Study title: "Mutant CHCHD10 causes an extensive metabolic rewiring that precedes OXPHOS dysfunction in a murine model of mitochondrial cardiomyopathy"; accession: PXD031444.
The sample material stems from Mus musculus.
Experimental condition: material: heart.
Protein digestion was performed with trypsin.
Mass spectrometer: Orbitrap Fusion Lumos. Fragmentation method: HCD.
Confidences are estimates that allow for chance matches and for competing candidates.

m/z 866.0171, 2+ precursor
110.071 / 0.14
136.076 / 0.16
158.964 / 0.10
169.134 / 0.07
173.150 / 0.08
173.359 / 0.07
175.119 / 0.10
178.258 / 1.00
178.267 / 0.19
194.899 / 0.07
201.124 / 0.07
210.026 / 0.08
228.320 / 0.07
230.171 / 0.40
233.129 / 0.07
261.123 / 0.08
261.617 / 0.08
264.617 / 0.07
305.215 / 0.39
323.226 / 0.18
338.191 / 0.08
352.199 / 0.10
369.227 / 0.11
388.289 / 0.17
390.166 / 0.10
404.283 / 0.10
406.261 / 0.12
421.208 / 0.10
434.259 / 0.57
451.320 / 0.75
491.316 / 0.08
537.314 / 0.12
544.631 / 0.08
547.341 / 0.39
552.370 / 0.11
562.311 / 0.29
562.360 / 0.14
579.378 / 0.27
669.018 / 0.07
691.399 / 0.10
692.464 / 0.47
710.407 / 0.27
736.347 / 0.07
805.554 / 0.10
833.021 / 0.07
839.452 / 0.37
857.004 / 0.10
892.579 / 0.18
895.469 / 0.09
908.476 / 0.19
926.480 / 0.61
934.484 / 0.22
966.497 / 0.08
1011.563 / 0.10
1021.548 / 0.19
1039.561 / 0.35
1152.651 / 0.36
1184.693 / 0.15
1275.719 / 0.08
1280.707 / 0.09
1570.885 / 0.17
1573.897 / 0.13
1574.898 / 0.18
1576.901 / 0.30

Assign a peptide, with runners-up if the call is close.
[TMTpro]-ELYESILQK[TMTpro], probability 99%

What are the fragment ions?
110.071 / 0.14 unassigned
136.076 / 0.16 immonium Y
158.964 / 0.10 unassigned
169.134 / 0.07 unassigned
173.150 / 0.08 unassigned
173.359 / 0.07 unassigned
175.119 / 0.10 unassigned
178.258 / 1.00 unassigned
178.267 / 0.19 unassigned
194.899 / 0.07 unassigned
201.124 / 0.07 internal SI
210.026 / 0.08 unassigned
228.320 / 0.07 unassigned
230.171 / 0.40 unassigned
233.129 / 0.07 unassigned
261.123 / 0.08 unassigned
261.617 / 0.08 unassigned
264.617 / 0.07 unassigned
305.215 / 0.39 whole tag
323.226 / 0.18 unassigned
338.191 / 0.08 unassigned
352.199 / 0.10 unassigned
369.227 / 0.11 unassigned
388.289 / 0.17 unassigned
390.166 / 0.10 unassigned
404.283 / 0.10 unassigned
406.261 / 0.12 a1
421.208 / 0.10 unassigned
434.259 / 0.57 b1
451.320 / 0.75 y1
491.316 / 0.08 unassigned
537.314 / 0.12 unassigned
544.631 / 0.08 unassigned
547.341 / 0.39 b2
552.370 / 0.11 unassigned
562.311 / 0.29 unassigned
562.360 / 0.14 y2-NH3
579.378 / 0.27 y2
669.018 / 0.07 unassigned
691.399 / 0.10 unassigned
692.464 / 0.47 y3
710.407 / 0.27 b3
736.347 / 0.07 unassigned
805.554 / 0.10 y4
833.021 / 0.07 unassigned
839.452 / 0.37 b4
857.004 / 0.10 prec-H2O++
892.579 / 0.18 y5
895.469 / 0.09 unassigned
908.476 / 0.19 b5-H2O
926.480 / 0.61 b5
934.484 / 0.22 unassigned
966.497 / 0.08 unassigned
1011.563 / 0.10 unassigned
1021.548 / 0.19 b6-H2O
1039.561 / 0.35 b6
1152.651 / 0.36 b7
1184.693 / 0.15 y7
1275.719 / 0.08 unassigned
1280.707 / 0.09 b8
1570.885 / 0.17 unassigned
1573.897 / 0.13 unassigned
1574.898 / 0.18 unassigned
1576.901 / 0.30 unassigned
Likely also present: [TMTpro]-VSAENEYGVGEPYEMPEPIVATEQPAPPR (4+, m/z 865.93): y1 175.119, y3 369.227, b2 491.316, y5 537.314, b4 691.399, y8 895.469, b6 934.484, y9 966.497